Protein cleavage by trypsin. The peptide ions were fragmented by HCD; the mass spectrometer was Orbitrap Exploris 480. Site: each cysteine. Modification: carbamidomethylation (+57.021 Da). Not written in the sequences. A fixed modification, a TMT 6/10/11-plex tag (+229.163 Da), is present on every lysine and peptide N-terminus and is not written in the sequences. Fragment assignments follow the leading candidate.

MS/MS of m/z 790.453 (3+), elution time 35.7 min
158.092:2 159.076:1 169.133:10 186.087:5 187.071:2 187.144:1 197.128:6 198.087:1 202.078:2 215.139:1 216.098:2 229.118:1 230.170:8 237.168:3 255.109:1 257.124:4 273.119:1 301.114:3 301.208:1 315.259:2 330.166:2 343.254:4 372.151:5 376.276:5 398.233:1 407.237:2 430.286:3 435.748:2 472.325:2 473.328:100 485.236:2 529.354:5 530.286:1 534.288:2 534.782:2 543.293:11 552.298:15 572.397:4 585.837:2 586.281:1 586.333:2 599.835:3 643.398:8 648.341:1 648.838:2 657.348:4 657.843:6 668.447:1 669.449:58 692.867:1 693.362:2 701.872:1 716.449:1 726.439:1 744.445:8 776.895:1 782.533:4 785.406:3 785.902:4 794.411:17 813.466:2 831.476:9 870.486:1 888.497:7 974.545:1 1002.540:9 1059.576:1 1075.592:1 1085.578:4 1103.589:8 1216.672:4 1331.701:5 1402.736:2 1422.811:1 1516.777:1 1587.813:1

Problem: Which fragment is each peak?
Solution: 158.092: int AN-CO; 159.076: int DA-CO; 169.133: int PV-CO; 186.087: int AN; 187.071: int DA; 187.144: int TL-CO; 197.128: int PV; 198.087: int NT-H2O; 215.139: int TL; 216.098: int NT; 229.118: int LD; 230.170: intact tag; 237.168: y2++; 255.109: int GNT-H2O; 257.124: int ANA; 273.119: int GNT; 301.114: int DAN; 315.259: a1; 330.166: int TLD; 343.254: b1; 372.151: int DANA; 376.276: y1; 430.286: b2; 473.328: y2; 529.354: b3; 572.397: y3; 643.398: b4; 669.449: y4; 716.449: a5; 726.439: b5-H2O; 744.445: b5; 782.533: y5; 831.476: b6; 870.486: b7-H2O; 888.497: b7; 974.545: a8; 1002.540: b8; 1075.592: a9; 1085.578: b9-H2O; 1103.589: b9; 1216.672: b10; 1331.701: b11; 1402.736: b12; 1516.777: b13; 1587.813: b14

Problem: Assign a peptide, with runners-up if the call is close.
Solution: ISVNTSGNTLDANAIPVPK
Confidence: 99%

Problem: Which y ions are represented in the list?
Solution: y1, y2, y3, y4 and y5.